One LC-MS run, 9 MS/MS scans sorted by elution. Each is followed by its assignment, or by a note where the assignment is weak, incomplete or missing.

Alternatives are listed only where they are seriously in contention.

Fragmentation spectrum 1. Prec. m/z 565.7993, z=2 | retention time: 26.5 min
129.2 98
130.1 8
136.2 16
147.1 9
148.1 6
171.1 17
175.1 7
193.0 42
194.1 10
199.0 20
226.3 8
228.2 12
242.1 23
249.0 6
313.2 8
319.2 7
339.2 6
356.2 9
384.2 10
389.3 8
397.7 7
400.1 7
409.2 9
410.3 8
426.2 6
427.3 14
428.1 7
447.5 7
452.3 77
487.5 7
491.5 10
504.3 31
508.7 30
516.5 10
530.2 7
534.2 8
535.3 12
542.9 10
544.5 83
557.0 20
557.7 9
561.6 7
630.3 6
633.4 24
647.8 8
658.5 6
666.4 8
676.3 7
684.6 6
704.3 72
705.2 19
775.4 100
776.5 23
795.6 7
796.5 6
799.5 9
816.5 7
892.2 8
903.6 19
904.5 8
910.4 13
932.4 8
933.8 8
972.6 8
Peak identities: 175.1 -> y1 +R, 319.2 -> y3 +SG, 504.3 -> y5 +GQ, 633.4 -> y6 +E, 704.3 -> y7 +A, 775.4 -> y8 +A, 903.6 -> y9 +K, 452.3 -> y9(2+), 228.2 -> b2 +[Carbamyl]-AL, 356.2 -> b3 +K, 427.3 -> b4 +A, 339.2 -> b3-NH3, 666.4 -> b7-H2O, 795.6 -> b8-NH3, 557.0 -> parent-H2O(2+), 705.2 -> y7+i, 776.5 -> y8+i, 904.5 -> y9+i
Hits: {"[Carbamyl]-ALKAAEGQSGR": "highly likely, 85%"}
Elemental formula: C45H79N17O17; Theoretical neutral mass: 1129.5840 Da; Observed mass: 1129.584 Da

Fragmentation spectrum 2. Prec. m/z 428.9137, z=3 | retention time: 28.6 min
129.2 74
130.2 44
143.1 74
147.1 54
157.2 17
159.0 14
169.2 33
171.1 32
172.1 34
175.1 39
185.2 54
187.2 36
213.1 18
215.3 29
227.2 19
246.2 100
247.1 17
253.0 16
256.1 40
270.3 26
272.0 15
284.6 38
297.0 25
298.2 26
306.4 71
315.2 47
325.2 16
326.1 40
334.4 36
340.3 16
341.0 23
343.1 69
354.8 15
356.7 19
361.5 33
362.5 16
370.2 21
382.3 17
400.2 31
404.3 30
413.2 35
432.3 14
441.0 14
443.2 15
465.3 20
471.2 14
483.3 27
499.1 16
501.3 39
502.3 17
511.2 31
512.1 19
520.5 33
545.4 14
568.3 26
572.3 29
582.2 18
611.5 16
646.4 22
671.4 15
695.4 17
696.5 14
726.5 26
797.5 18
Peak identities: 147.1 -> y1 +K, 246.2 -> y2 +V, 432.3 -> y4 +AD, 545.4 -> y5 +L, 646.4 -> y6 +T, 159.0 -> b1 +[Carbamyl]-D, 315.2 -> b2 +R, 443.2 -> b3 +K, 520.5 -> b9(2+), 129.2 -> y1-H2O, 298.2 -> b2-NH3
Hits: {"[Carbamyl]-DRKPVTLADVK": "about even, 60%", "DRK[Carbamyl]PVTLADVK": "less likely, 5%"}
The fragments leave the site open.
Observed mass: 1283.719 Da

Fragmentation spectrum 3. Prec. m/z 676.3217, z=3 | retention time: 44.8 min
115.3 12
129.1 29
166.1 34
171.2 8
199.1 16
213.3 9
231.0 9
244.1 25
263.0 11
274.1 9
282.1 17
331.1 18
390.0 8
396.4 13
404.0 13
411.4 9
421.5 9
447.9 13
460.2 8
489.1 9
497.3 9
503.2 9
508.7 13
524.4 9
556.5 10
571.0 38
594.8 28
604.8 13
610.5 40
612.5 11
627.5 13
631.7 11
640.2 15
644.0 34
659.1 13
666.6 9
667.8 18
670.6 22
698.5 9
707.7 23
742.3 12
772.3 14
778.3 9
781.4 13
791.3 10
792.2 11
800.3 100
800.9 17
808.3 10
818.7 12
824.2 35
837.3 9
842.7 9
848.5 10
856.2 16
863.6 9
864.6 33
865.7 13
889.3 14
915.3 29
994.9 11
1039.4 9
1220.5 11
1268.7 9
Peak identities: 331.1 -> y2 +RR, 166.1 -> y2(2+), 274.1 -> y4(2+) +TD, 396.4 -> y9(3+), 707.7 -> y11(2+) +KV, 800.3 -> y13(2+) +GQ, 864.6 -> y14(2+) +E, 915.3 -> y15(2+) +T, 610.5 -> y15(3+), 199.1 -> b2 +[Formyl]-GL, 742.3 -> b7, 421.5 -> b8(2+) +V, 1220.5 -> b11 +SYE, 282.1 -> b3-H2O, 171.2 -> a2, 670.6 -> parent-H2O(3+)
Hits: {"[Formyl]-GLTEGQKVSYEMETDRR": "highly likely, 85%"}
Elemental formula: C83H135N25O32S; Theoretical neutral mass: 2025.9426 Da; Observed mass: 2025.943 Da

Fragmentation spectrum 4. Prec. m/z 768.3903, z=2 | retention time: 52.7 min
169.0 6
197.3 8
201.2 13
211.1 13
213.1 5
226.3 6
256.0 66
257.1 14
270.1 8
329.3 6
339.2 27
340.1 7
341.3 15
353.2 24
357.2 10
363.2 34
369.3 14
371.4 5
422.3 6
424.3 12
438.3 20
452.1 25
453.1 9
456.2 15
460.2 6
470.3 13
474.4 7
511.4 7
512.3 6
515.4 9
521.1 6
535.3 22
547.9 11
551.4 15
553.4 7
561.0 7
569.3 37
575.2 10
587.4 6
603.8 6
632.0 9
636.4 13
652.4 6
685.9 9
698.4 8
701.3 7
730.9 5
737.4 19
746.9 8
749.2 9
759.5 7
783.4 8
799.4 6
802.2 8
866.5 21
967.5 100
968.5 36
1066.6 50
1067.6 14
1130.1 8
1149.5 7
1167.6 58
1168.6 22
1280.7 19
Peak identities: 363.2 -> y3 +GMR, 535.3 -> y5 +GN[Deamidated], 636.4 -> y6 +T, 737.4 -> y7 +T, 866.5 -> y8 +E, 967.5 -> y9 +T, 1066.6 -> y10 +V, 1167.6 -> y11 +T, 1280.7 -> y12 +I, 369.3 -> b4, 470.3 -> b5 +T, 569.3 -> b6 +V, 799.4 -> b8 +TE, 1149.5 -> y11-H2O, 632.0 -> y12-H2O(2+), 551.4 -> b6-H2O, 652.4 -> b7-H2O, 341.3 -> a4, 759.5 -> parent-H2O(2+), 968.5 -> y9+i, 1067.6 -> y10+i, 1168.6 -> y11+i
Hits: {"VGVITVTETTGN[Deamidated]GMR": "highly likely, 95%"}
Elemental formula: C63H110N18O24S; Theoretical neutral mass: 1534.7661 Da; Observed mass: 1534.766 Da

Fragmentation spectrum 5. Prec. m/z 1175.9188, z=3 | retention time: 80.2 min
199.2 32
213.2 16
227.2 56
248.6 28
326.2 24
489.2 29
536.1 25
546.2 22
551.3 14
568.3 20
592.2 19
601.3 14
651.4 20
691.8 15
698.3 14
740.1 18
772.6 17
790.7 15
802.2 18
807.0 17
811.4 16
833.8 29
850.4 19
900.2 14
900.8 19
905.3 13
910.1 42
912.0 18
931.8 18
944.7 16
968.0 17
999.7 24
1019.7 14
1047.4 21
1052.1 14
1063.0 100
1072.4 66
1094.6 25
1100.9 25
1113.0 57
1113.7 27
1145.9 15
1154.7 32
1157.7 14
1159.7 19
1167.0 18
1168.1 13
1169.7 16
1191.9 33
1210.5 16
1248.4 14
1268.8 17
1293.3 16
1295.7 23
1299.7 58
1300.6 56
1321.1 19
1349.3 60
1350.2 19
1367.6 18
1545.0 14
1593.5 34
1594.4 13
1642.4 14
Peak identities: 651.4 -> y6, 326.2 -> y6(2+), 1094.6 -> y10, 1295.7 -> y13 +GGS, 910.1 -> y18(2+), 1191.9 -> y24(2+), 1299.7 -> y26(2+) +SE, 1349.3 -> y27(2+) +V, 900.2 -> y27(3+), 1545.0 -> y30(2+) +DLY, 1593.5 -> y31(2+) +P, 227.2 -> b2 +LL, 199.2 -> a2, 1169.7 -> parent-H2O(3+)
Hits: {"LLLPDLYVSESAPNGHPFAHAGGSGSWIGANYAR selected as M+1": "about even, 45%", "LLLPDLYVSESAPN[Deamidated]GHPFAHAGGSGSWIGANYAR": "less likely, 15%"}
A deamidated peptide is hard to tell from a heavier isotope of the unmodified one.
Observed mass: 3524.735 Da (M+1 peak)

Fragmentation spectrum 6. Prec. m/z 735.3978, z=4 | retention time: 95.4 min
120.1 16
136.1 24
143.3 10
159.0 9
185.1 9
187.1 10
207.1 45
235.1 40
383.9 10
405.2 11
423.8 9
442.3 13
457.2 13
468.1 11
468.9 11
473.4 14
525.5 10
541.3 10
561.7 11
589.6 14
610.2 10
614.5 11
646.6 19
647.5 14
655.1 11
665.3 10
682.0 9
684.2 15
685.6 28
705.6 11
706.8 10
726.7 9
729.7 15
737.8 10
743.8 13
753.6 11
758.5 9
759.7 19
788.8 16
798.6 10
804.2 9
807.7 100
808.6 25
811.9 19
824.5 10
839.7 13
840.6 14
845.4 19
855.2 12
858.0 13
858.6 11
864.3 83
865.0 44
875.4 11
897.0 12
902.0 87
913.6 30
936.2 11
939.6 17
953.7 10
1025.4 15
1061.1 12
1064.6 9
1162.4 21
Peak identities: 442.3 -> y4, 614.5 -> y6 +AT, 798.6 -> y8 +LA, 1064.6 -> y10 +EH, 646.6 -> y13(2+) +GAV, 682.0 -> y14(2+) +A, 804.2 -> y16(2+) +ML, 839.7 -> y17(2+) +A, 875.4 -> y18(2+) +A, 1025.4 -> y21(2+) +GDK, 807.7 -> y25(3+), 845.4 -> y26(3+) +L, 864.3 -> y27(3+) +G, 902.0 -> y28(3+) +L, 235.1 -> b2 +AY, 405.2 -> b4 +LG, 865.0 -> b27(3+), 207.1 -> a2, 788.8 -> b16(2+) or y24(3+), 136.1 -> imm Y
Hits: {"AYLGLGSNIGDKAAMLAGAVEHLAATPGIR selected as M+1": "almost certain, 99%"}
Elemental formula: C129H213N37O39S; Theoretical neutral mass: 2936.5542 Da; Observed mass: 2937.562 Da (M+1 peak)

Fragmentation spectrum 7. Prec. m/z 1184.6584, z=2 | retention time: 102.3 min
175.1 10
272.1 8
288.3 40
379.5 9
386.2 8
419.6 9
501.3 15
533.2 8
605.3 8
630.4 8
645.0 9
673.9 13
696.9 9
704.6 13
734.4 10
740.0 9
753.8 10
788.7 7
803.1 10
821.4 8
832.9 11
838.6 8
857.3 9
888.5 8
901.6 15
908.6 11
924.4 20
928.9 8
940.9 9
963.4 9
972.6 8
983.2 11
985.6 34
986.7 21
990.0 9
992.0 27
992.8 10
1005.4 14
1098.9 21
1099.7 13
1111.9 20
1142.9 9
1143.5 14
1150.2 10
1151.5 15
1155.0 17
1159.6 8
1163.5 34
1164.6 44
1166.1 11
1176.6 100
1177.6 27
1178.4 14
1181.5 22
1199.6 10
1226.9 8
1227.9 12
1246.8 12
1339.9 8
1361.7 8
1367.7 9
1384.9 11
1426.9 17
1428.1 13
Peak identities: 175.1 -> y1 +R, 288.3 -> y2 +L, 605.3 -> y5 +TTD, 704.6 -> y6 +V, 888.5 -> y8 +AI, 985.6 -> y9 +P, 1226.9 -> y11 +KL, 1339.9 -> y12 +L, 1426.9 -> y13 +S, 963.4 -> y18(2+), 272.1 -> b2 +[Carbamyl]-EV, 501.3 -> b5 +DGG, 386.2 -> y3-NH3, 1098.9 -> y10 or y21(2+), 1176.6 -> parent-NH3(2+), 986.7 -> y9+i, 1428.1 -> y13+i
Hits: {"[Carbamyl]-EVDGGLQTVSLKLPAIVTTDLR": "highly likely, 85%"}
Elemental formula: C103H178N28O35; Theoretical neutral mass: 2367.3009 Da; Observed mass: 2367.302 Da

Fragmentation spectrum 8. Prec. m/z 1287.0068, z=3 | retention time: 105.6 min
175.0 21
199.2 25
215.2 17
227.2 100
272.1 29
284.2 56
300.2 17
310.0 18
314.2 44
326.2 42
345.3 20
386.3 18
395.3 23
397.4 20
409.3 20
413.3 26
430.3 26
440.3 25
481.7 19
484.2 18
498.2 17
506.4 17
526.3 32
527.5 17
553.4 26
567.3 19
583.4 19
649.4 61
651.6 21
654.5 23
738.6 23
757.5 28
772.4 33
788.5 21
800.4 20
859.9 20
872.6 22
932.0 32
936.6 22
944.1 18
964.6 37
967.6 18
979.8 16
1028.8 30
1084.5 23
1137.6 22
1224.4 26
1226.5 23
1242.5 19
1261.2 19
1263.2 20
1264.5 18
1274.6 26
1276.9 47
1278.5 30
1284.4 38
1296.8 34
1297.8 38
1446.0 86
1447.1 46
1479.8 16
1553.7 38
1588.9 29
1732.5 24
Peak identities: 757.5 -> y8, 1297.8 -> y14, 649.4 -> y14(2+), 800.4 -> y17(2+) +GED, 964.6 -> y20(2+) +AEE, 1226.5 -> y25(2+), 932.0 -> y28(3+) +VNE, 1446.0 -> y29(2+) +P, 227.2 -> b2 +IL, 326.2 -> b3 +V, 397.4 -> b4 +A, 526.3 -> b5 +E, 583.4 -> b6 +G, 1224.4 -> b24(2+), 199.2 -> a2 or b4(2+)
Hits: {"ILVAEGTADVPVNELIALIAEEGEDPGSVQ[Deamidated]APKGGAEAK": "more likely than not, 75%", "ILVAEGTADVPVNELIALIAEEGEDPGSVQAPKGGAEAK selected as M+1": "less likely, 5%"}
A deamidated peptide is hard to tell from a heavier isotope of the unmodified one.
Observed mass: 3857.999 Da

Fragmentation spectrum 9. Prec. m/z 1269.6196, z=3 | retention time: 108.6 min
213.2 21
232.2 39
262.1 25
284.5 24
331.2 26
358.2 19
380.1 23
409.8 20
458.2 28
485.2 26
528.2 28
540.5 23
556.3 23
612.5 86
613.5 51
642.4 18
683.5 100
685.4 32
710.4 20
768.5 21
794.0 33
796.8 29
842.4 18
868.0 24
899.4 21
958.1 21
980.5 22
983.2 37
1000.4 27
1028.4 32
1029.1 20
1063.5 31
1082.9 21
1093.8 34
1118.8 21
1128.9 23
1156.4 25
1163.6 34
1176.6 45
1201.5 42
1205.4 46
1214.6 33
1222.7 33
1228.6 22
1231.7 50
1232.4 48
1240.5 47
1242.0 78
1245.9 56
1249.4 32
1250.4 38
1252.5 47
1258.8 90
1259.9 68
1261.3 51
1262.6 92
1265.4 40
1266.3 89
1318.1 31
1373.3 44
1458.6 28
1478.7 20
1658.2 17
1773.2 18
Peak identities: 232.2 -> y2 +GR, 331.2 -> y3 +V, 612.5 -> y6 +PAI, 683.5 -> y7 +A, 556.3 -> y10(2+) +EWL, 1240.5 -> y11 +E, 1156.4 -> y22(2+), 1205.4 -> y23(2+) +P, 1773.2 -> y35(2+), 768.5 -> b8, 485.2 -> b10(2+) +AE
Hits: {"FLHGAQGGAEGGEWPDLSDEALAASVEEWLAPAIVGR selected as M+1": "more likely than not, 80%", "FLHGAQ[Deamidated]GGAEGGEWPDLSDEALAASVEEWLAPAIVGR": "less likely, 10%"}
A deamidated peptide is hard to tell from a heavier isotope of the unmodified one.
Observed mass: 3805.837 Da (M+1 peak)

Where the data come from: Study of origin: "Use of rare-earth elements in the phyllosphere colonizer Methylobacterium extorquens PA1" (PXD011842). Derived from Methylorubrum extorquens PA1. Experimental condition: strain: PA1; material: bacterial cells. The digesting enzyme was trypsin. Acquisition details: instrument Orbitrap Fusion, fragmentation HCD. The fragment scans are low resolution (about ±0.5 m/z).